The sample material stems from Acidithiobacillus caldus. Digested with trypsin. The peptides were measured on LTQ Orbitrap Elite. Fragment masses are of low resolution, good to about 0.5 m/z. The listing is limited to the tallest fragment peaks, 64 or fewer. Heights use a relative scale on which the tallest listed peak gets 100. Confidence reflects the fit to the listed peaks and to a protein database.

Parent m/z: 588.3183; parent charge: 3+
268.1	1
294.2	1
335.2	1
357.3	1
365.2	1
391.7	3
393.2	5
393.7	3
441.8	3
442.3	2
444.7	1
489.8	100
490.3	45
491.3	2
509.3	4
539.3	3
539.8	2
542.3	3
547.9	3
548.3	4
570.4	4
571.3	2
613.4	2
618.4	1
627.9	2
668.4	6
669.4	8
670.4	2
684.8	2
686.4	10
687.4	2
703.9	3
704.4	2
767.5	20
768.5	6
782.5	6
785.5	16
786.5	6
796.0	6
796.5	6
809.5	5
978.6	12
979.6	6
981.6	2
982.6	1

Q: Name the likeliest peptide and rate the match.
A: ATIASELVPVLC(+57.02)GSAFK [0.99]

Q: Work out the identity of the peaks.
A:
391.7,y7^2
393.2,b8^2
489.8,y9^2
509.3,y5
547.9,b11^2
668.4,b7-18
669.4,y6
670.4,y6 isotope
686.4,b7
687.4,b7 isotope
703.9,y13^2
767.5,b8-18
768.5,b8-18 isotope
782.5,y7
785.5,b8
786.5,b8 isotope
796.0,y15^2
978.6,y9
979.6,y9 isotope
981.6,b10
982.6,b10 isotope

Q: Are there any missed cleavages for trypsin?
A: It has none.

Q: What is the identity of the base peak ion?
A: m/z 489.8 is assigned as y9^2, that is, the last 9 residues (PVLCGSAFK), charge 2+.